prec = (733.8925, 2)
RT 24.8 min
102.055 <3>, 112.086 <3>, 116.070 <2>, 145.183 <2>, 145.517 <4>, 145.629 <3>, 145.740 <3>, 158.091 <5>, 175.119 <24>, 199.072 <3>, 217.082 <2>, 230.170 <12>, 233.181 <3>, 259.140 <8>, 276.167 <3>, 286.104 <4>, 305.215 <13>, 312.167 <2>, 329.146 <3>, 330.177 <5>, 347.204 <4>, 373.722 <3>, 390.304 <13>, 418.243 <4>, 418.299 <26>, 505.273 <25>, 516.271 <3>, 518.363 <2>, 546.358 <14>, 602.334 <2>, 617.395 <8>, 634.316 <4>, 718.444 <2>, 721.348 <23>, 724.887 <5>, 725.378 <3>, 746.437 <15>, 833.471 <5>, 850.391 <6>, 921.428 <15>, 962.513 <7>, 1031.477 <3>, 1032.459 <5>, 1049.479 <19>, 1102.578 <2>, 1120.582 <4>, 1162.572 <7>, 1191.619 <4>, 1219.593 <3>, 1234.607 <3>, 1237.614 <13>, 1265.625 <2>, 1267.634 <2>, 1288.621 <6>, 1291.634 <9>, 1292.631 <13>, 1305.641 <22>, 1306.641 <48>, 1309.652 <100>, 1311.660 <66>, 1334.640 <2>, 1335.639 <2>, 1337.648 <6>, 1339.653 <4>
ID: [TMTpro]-LQAESESAATR, 0.99
Modified residues: a TMTpro tag on the N-terminus; Elemental formula: C54[13C]7H104N16[15N]2O23; Precursor error: +0.5 ppm; Matched intensity: 45%; Cleavages seen: 10 of 10; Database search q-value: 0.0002; From protein: Signal-induced proliferation-associated protein 1 (SIPA1, Q96FS4); Location: 1016-1026; Protein's organism: Homo sapiens; Neutral mass: 1465.770 Da
Explained peaks:
102.055 <3> "imm E", 112.086 <3> "imm R-17", 116.070 <2> "none", 145.183 <2> "none", 145.517 <4> "none", 145.629 <3> "none", 145.740 <3> "none", 158.091 <5> "y1-17", 175.119 <24> "y1", 199.072 <3> "int. ES-18", 217.082 <2> "int. ES", 230.170 <12> "none", 233.181 <3> "none", 259.140 <8> "y2-17", 276.167 <3> "y2", 286.104 <4> "none", 305.215 <13> "cleaved tag", 312.167 <2> "none", 329.146 <3> "int. QAE", 330.177 <5> "y3-17", 347.204 <4> "y3", 373.722 <3> "none", 390.304 <13> "a1", 418.243 <4> "y4", 418.299 <26> "b1", 505.273 <25> "y5", 516.271 <3> "none", 518.363 <2> "a2", 546.358 <14> "b2", 602.334 <2> "none", 617.395 <8> "b3", 634.316 <4> "y6", 718.444 <2> "a4", 721.348 <23> "y7", 724.887 <5> "p-18^2+", 725.378 <3> "p-17^2+", 746.437 <15> "b4", 833.471 <5> "b5", 850.391 <6> "y8", 921.428 <15> "y9", 962.513 <7> "b6", 1031.477 <3> "y10-18", 1032.459 <5> "y10-17", 1049.479 <19> "y10", 1102.578 <2> "b8-18", 1120.582 <4> "b8", 1162.572 <7> "none", 1191.619 <4> "b9", 1219.593 <3> "none", 1234.607 <3> "none", 1237.614 <13> "none", 1265.625 <2> "none", 1267.634 <2> "none", 1288.621 <6> "none", 1291.634 <9> "none", 1292.631 <13> "none", 1305.641 <22> "none", 1306.641 <48> "none", 1309.652 <100> "none", 1311.660 <66> "none", 1334.640 <2> "none", 1335.639 <2> "none", 1337.648 <6> "none", 1339.653 <4> "none"

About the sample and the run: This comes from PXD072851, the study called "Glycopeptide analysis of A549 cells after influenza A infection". Cells lysed in strong lysis buffer, trypsin digestion, TMT labelling, glycopeptide enrichment with phenylboronic acid beads (glyco proteome), off-line pre-fractionation, nano-LC-MS/MS on Orbitrap (Q Exactive Plus / Exploris 480). Recorded for this sample: organism: Homo sapiens; influenza A virus; strain: A549; material: cells; fraction: F13. The protease used was trypsin. Spectra were acquired by HCD fragmentation.